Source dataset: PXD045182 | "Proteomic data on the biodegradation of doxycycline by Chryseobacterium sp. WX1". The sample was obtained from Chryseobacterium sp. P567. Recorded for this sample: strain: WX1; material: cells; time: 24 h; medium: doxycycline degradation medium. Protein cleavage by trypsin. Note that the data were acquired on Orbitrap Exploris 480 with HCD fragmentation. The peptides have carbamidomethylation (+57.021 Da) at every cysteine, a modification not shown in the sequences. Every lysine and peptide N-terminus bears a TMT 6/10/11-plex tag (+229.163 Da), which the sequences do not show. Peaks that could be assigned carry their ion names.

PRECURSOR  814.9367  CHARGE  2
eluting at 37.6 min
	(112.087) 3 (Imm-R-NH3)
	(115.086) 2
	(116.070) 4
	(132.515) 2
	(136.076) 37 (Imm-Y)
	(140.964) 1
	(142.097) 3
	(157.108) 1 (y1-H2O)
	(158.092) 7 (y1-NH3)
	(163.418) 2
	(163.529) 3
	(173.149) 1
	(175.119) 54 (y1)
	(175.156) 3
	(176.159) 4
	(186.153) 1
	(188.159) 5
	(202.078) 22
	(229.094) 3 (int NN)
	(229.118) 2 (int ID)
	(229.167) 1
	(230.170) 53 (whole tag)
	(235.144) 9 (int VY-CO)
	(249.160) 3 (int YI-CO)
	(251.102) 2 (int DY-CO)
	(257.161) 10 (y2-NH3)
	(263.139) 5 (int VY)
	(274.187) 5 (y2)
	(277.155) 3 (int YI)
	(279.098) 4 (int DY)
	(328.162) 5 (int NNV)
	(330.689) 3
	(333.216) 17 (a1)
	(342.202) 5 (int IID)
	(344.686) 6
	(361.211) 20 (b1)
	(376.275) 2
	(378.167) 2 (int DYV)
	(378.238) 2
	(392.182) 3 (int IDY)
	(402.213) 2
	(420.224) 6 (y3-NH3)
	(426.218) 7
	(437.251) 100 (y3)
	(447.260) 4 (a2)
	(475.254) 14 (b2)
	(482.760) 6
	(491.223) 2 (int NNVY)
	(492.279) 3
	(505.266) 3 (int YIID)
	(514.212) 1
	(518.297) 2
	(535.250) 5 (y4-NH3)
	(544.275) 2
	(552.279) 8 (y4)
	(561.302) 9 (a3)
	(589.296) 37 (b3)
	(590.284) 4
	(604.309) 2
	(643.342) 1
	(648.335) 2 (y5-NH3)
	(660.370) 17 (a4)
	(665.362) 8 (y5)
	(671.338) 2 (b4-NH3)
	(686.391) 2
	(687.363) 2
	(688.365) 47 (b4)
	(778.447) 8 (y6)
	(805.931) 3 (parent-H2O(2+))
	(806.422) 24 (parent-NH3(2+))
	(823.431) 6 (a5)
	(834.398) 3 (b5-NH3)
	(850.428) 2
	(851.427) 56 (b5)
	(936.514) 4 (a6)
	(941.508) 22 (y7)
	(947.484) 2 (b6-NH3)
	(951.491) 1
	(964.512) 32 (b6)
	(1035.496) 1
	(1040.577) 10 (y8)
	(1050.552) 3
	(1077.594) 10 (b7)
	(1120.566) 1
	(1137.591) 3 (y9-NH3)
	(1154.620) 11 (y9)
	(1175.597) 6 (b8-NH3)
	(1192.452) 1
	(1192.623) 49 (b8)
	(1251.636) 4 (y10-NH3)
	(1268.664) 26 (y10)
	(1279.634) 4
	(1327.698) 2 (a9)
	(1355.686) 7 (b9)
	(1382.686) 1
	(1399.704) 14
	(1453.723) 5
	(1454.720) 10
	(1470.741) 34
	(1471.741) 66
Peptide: MNNVYIIDYVR
Estimated probability: 99%
Not ruled out: none in contention
PTMs: only the fixed ones; Chemical formula: C71[13C]4H118N17[15N]O20S; Calculated mass: 1627.8595 Da; Mass error: -0.4 ppm; Matched intensity: 77%; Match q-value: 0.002; Observed mass: 1627.859 Da; Order not fixed by the main ion series: none